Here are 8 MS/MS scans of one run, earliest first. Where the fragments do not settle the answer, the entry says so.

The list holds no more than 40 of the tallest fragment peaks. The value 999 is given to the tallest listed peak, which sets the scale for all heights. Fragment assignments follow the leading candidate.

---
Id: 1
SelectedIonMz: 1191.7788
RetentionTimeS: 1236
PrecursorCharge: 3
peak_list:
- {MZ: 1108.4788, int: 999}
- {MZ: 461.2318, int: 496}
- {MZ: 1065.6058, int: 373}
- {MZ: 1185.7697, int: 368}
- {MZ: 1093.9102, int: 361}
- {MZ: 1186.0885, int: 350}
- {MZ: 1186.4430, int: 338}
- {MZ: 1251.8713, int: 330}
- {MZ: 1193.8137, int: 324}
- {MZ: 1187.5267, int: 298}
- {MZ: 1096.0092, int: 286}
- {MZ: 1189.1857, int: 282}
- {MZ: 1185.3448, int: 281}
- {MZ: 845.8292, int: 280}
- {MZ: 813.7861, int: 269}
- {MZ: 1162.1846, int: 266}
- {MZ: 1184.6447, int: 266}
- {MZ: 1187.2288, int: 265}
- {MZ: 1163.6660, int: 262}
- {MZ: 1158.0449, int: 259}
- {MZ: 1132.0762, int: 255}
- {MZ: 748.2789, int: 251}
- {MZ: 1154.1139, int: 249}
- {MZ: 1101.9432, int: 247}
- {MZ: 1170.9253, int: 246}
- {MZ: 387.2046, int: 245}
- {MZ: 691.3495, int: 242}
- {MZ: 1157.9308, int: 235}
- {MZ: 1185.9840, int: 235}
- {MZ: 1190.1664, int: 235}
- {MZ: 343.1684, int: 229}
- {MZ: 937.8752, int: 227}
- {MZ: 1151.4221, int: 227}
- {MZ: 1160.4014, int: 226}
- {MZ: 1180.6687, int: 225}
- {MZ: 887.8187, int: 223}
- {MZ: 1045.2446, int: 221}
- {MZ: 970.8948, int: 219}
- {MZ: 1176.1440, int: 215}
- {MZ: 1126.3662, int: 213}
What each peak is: 461.2318: y(4), 1101.9432: y(20) 2+, 748.2789: b(9), 1157.9308: y(21)-NH3 2+, 1185.7697: prec-H2O 3+, 1186.0885: prec-NH3 3+
Matches: {"EGGGDSSASS[Phospho]PTEEEQEQGEIGAC[Carbamidomethyl]S[Phospho]DEGTAQEGK": "30%", "EGGGDSSASS[Phospho]PTEEEQEQGEIGAC[Carbamidomethyl]SDEGT[Phospho]AQEGK": "10%"}
Too few site-determining ions to place the modification firmly.

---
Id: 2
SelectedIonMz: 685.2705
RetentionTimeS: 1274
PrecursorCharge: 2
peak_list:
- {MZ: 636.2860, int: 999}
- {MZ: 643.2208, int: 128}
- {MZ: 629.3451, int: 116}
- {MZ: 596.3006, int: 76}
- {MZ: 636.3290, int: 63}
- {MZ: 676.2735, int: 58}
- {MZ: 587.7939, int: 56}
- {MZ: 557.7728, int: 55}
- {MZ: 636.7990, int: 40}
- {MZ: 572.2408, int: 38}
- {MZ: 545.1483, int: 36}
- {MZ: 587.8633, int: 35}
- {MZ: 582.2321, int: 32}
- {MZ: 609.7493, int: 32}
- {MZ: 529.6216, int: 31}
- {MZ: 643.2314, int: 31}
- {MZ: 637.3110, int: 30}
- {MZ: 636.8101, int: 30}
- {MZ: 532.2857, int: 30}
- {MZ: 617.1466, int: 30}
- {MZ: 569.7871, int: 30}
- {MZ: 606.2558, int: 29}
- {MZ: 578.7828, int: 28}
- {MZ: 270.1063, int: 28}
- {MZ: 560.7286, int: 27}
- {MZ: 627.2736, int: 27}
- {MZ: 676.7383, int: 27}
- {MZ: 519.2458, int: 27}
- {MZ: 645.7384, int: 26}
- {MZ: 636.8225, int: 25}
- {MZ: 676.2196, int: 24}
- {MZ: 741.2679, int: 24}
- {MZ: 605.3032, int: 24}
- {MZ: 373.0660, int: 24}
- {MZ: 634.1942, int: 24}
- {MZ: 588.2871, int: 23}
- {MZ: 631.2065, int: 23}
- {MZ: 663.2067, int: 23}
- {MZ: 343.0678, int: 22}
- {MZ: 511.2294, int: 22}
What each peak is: 532.2857: y(4), 629.3451: y(5), 511.2294: y(8)-H3PO4 2+, 643.2208: b(5)-H3PO4, 636.2860: prec-H3PO4 2+, 676.2735: prec-H2O 2+
Matches: {"SYS[Phospho]RS[Phospho]PPYPR": "35%", "SY[Phospho]SRS[Phospho]PPYPR": "25%", "S[Phospho]YSRS[Phospho]PPYPR": "20%"}
Too few site-determining ions to place the modification firmly.

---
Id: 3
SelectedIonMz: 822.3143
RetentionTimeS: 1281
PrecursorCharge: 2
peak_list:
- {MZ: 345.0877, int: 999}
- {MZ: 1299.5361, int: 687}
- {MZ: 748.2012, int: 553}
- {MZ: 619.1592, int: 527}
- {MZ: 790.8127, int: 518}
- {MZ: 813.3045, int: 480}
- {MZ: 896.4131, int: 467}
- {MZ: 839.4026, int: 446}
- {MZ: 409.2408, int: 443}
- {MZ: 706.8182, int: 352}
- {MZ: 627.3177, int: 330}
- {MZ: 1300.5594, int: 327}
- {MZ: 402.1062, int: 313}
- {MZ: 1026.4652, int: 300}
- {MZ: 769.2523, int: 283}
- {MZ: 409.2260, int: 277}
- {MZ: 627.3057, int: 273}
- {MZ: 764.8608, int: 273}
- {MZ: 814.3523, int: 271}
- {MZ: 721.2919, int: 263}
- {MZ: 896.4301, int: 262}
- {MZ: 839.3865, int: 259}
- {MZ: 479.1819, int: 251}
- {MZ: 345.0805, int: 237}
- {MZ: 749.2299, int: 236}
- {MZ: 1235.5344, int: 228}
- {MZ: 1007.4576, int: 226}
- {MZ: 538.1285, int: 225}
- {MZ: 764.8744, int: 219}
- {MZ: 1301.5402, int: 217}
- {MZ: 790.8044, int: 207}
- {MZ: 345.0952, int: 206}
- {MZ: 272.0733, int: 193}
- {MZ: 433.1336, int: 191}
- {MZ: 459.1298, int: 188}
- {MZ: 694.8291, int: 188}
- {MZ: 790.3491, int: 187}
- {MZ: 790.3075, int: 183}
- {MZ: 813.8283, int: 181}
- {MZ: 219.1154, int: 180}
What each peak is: 409.2408: y(3), 627.3177: y(5), 839.4026: y(7), 896.4131: y(8), 1299.5361: y(12), 345.0877: b(2), 402.1062: b(3), 459.1298: b(4), 619.1592: b(5), 748.2012: b(6), 1007.4576: y(9)-H2O, 1235.5344: y(12)-CH4SO, 790.3075: prec-CH4SO 2+, 813.3045: prec-H2O 2+, 790.8044: prec-CH4SO 2+ isotope
Matches: {"TY[Phospho]GGC[Carbamidomethyl]EGPDAM[Oxidation]YVK": "99%"}
Modifications: phosphorylation on Y2, carbamidomethylation on C5 and oxidation on M11
Precursor error: +5.8 ppm
Cleavages seen: 8 of 13
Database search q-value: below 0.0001
Residues whose order the peaks leave open: T1-Y2, P8-D9, A10-M11, Y12-K14

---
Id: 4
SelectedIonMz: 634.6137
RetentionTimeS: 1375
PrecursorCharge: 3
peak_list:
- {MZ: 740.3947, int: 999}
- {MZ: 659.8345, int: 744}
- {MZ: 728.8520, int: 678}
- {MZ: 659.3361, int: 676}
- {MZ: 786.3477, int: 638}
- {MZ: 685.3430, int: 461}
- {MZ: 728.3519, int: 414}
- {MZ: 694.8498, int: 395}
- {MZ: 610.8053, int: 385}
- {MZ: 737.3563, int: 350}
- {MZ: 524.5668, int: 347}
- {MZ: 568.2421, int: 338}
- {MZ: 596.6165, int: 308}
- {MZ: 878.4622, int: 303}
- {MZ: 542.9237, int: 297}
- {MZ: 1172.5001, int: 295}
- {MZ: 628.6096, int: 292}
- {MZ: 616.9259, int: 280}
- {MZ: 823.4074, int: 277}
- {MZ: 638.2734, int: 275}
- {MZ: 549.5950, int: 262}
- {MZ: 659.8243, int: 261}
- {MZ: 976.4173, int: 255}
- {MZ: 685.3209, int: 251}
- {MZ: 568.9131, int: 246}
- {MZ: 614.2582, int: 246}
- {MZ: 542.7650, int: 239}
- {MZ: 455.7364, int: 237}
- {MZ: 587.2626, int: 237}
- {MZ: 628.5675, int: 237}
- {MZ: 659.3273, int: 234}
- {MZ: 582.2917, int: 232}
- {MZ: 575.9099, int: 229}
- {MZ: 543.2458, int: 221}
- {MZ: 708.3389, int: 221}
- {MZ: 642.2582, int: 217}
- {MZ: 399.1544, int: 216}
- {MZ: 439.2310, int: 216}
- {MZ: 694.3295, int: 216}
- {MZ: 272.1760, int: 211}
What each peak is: 740.3947: y(6), 439.2310: y(7) 2+, 582.2917: y(10) 2+, 610.8053: y(11) 2+, 659.3273: y(12) 2+, 786.3477: y(14) 2+, 737.3563: y(14)-H3PO4 2+, 628.6096: prec-H2O 3+, 659.8243: y(12) 2+ isotope
Matches: {"AAGMSS[Phospho]PGAQSHPEELPR": "75%", "AAGMS[Phospho]SPGAQSHPEELPR": "15%"}
Too few site-determining ions to place the modification firmly.

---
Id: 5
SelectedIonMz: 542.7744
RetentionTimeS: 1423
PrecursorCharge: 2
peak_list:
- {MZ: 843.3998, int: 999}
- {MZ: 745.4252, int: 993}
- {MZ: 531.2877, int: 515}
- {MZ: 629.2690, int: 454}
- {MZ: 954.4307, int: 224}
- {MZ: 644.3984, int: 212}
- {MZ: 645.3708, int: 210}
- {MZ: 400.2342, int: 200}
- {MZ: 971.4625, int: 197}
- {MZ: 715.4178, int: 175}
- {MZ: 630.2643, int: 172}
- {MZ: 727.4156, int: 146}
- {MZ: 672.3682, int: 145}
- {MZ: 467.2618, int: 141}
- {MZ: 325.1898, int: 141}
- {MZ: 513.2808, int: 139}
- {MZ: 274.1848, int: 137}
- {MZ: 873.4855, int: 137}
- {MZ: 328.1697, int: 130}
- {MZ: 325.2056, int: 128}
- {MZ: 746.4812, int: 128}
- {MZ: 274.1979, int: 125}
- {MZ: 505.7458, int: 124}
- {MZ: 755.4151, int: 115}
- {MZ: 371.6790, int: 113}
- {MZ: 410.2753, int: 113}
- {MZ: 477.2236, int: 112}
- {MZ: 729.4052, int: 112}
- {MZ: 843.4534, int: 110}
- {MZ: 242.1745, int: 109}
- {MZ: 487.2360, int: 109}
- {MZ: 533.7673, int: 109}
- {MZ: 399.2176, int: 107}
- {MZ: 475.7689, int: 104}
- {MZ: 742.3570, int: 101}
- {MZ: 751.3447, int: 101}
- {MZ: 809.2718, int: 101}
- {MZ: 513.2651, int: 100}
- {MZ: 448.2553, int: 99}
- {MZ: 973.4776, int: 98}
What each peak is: 274.1848: y(2), 448.2553: y(4), 629.2690: y(5), 742.3570: y(6), 371.6790: y(6) 2+, 843.3998: y(7), 971.4625: y(8), 531.2877: y(5)-H3PO4, 745.4252: y(7)-H3PO4, 873.4855: y(8)-H3PO4, 954.4307: y(8)-NH3, 477.2236: y(8)-H2O 2+, 325.1898: b(3)-H2O, 533.7673: prec-H2O 2+
Matches: {"IQTLT[Phospho]SSVR": "75%", "IQTLTSS[Phospho]VR": "20%"}
Too few site-determining ions to place the modification firmly.

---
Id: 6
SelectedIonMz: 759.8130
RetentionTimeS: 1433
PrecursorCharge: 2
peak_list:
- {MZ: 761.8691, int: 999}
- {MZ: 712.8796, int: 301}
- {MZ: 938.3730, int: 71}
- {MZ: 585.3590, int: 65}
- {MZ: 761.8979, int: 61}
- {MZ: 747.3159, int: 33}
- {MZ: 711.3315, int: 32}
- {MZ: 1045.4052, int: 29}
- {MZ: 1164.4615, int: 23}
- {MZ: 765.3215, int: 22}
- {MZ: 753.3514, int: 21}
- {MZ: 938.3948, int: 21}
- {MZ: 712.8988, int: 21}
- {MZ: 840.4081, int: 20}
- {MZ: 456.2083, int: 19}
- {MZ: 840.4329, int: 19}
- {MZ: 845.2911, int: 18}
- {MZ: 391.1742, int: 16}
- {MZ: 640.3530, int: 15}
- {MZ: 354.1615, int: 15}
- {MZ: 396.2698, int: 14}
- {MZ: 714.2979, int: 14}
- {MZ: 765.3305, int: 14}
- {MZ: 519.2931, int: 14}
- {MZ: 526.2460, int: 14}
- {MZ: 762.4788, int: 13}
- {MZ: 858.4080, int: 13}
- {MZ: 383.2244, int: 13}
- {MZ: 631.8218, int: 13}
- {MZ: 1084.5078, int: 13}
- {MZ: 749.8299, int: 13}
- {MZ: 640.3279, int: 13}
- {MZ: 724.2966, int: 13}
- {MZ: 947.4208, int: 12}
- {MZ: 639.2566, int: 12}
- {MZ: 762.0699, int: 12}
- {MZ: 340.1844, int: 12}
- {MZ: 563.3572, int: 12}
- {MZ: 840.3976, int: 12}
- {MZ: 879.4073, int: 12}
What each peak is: 845.2911: y(7), 1045.4052: y(9), 724.2966: y(13) 2+, 747.3159: y(7)-H3PO4, 947.4208: y(9)-H3PO4, 456.2083: b(5)-H2O
Matches: {"ASSDLSIAS[Phospho]SEEDK": "30%", "ASSDLSIASS[Phospho]EEDK": "20%", "ASSDLS[Phospho]IASSEEDK": "10%"}
Too few site-determining ions to place the modification firmly.

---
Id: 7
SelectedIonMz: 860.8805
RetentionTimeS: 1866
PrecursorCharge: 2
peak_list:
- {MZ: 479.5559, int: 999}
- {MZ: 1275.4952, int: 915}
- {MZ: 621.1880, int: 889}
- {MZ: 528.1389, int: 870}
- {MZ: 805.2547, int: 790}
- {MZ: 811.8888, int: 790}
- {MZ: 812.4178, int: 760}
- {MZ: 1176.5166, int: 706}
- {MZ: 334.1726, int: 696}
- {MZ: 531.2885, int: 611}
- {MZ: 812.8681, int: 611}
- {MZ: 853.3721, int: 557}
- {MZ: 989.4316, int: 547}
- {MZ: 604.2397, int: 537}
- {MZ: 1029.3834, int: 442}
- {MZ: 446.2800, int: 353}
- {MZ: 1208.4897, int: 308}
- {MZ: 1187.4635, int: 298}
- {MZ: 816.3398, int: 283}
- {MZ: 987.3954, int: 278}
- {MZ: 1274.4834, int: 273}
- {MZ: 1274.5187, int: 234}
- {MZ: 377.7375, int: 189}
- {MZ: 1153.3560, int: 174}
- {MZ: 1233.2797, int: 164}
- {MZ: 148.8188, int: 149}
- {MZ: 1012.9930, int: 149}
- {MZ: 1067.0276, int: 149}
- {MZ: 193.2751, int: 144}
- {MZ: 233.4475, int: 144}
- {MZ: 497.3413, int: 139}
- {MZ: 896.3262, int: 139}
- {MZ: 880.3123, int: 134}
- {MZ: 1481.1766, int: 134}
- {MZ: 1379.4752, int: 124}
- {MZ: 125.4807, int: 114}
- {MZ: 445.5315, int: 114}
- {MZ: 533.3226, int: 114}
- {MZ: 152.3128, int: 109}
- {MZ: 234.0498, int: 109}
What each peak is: 531.2885: y(5), 1029.3834: y(9), 1187.4635: y(11), 1274.4834: y(12), 334.1726: b(3), 1176.5166: y(12)-H3PO4, 811.8888: prec-H3PO4 2+
Matches: {"YGLISTGSDS[Phospho]ESPATR": "60%", "YGLISTGS[Phospho]DSESPATR": "20%", "YGLIST[Phospho]GSDSESPATR": "5%"}
Too few site-determining ions to place the modification firmly.

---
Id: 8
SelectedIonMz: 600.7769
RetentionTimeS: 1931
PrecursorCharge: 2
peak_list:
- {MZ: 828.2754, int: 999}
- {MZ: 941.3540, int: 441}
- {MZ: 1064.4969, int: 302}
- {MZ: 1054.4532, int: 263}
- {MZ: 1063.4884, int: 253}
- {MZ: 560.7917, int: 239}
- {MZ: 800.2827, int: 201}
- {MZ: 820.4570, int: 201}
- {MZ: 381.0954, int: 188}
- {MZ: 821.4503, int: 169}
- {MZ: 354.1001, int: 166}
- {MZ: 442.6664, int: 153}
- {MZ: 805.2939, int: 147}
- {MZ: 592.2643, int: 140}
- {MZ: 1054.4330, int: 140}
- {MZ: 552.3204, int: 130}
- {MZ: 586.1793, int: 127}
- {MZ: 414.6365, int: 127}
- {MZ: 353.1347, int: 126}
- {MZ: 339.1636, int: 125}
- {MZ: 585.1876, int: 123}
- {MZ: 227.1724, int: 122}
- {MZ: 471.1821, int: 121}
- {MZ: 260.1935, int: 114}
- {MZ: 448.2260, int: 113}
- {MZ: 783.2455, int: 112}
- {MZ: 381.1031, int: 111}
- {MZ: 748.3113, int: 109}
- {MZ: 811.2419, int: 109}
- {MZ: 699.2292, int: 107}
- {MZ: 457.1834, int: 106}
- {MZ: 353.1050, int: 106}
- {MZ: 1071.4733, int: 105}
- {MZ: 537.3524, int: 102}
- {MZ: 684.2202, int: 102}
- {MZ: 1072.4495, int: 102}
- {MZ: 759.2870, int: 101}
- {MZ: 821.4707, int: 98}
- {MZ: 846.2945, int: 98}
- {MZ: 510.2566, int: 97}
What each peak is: 260.1935: y(2), 820.4570: y(7), 1063.4884: y(8), 381.0954: b(2), 585.1876: b(4), 699.2292: b(5), 828.2754: b(6), 414.6365: b(6) 2+, 941.3540: b(7), 471.1821: b(7) 2+, 1054.4330: b(8), 811.2419: b(6)-NH3, 353.1050: a(2), 800.2827: a(6), 592.2643: prec-NH3 2+, 1064.4969: y(8) isotope
Matches: {"HY[Phospho]GFNEILK": "99%"}
Modifications: phosphorylation on Y2
Precursor error: +1.3 ppm
Cleavages seen: 7 of 8
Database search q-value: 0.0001
Residues whose order the peaks leave open: G3-F4

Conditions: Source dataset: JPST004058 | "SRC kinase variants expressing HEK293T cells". The biological source of the sample is Homo sapiens. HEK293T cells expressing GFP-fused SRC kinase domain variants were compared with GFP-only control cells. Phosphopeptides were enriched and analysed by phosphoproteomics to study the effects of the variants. The sample: strain: HEK293T; material: cell lysate; extract: TiO2 phosphopeptide enrichment. Digestion protease: trypsin.